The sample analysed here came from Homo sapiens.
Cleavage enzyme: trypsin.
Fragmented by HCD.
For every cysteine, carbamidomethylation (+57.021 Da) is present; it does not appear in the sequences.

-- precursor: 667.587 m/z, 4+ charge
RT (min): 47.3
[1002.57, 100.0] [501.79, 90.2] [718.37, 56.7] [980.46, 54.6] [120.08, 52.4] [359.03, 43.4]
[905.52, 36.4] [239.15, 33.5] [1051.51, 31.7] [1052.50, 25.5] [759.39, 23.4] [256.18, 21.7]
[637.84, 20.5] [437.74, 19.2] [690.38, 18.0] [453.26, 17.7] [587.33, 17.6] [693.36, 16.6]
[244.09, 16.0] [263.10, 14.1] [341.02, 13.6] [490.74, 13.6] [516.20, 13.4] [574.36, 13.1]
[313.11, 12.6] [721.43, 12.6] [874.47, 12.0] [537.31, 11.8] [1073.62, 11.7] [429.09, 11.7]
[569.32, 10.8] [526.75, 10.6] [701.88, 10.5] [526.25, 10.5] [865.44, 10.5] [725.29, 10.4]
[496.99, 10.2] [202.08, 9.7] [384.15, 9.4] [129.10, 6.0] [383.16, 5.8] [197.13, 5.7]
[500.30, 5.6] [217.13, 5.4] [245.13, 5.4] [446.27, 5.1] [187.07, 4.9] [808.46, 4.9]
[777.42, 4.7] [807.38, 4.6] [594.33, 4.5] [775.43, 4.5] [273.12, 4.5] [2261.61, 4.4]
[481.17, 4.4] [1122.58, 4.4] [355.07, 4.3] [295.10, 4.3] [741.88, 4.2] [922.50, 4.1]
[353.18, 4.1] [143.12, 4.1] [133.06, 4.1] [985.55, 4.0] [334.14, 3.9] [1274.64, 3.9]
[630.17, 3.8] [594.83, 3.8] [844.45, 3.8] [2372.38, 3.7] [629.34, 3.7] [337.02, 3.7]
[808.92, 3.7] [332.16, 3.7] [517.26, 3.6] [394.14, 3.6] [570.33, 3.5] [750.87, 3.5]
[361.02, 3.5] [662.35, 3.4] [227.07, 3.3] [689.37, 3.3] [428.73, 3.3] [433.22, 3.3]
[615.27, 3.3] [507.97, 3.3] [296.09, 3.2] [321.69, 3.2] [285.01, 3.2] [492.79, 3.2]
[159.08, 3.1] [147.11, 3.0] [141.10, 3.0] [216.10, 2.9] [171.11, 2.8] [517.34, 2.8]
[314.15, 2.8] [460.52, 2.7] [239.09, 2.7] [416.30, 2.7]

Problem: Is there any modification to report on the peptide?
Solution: No reportable modification.

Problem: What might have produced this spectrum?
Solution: VRPFSMFDAVDQSNAPPSFGTLRK (near certain, 99%)

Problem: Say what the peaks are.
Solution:
1002.57,y9
501.79,y9²⁺
718.37,b6
980.46,b8
120.08,b2-NH3²⁺
905.52,y8
239.15,b2-NH3
1051.51,b9
759.39,y14²⁺
256.18,b2
637.84,y12²⁺
690.38,a6
453.26,y8²⁺
587.33,b5
693.36,y13-NH3²⁺
244.09,DQ internal
263.10,FD internal
490.74,b8²⁺
574.36,y5
721.43,y6
537.31,y10²⁺
1073.62,y10
569.32,b5-H2O
526.75,b9²⁺ isotope
701.88,y13²⁺
526.25,b9²⁺
865.44,b7
725.29,PFSMFD internal
202.08,SN internal
129.10,y1-H2O
500.30,b4
217.13,PF-CO internal
245.13,PF internal
187.07,DA internal
808.46,y7
594.33,y11²⁺
273.12,SNA internal
481.17,SMFD internal
353.18,APPS internal
143.12,AV-CO internal
985.55,y9-NH3
334.14,FDA internal
844.45,y16²⁺
629.34,y12-NH3²⁺
808.92,y15²⁺
332.16,PFS internal
517.26,b9-H2O²⁺
750.87,y14-NH3²⁺
433.22,b7²⁺
492.79,y9-H2O²⁺
159.08,GT internal
147.11,y1
216.10,QS internal
171.11,AV internal
517.34,y4
416.30,y3

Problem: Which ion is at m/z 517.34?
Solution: The peak at m/z 517.34 belongs to y4, i.e. the last 4 residues (TLRK), charge 1+.

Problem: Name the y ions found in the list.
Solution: y1, y3, y4, y5, y6, y7, y8, y9, y10, y11, y12, y13, y14, y15 and y16.

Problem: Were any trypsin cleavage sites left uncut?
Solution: The peptide has 1, after R23.

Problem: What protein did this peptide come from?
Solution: Apoptosis-stimulating of p53 protein 2 (TP53BP2, Q13625), residues 454 to 477.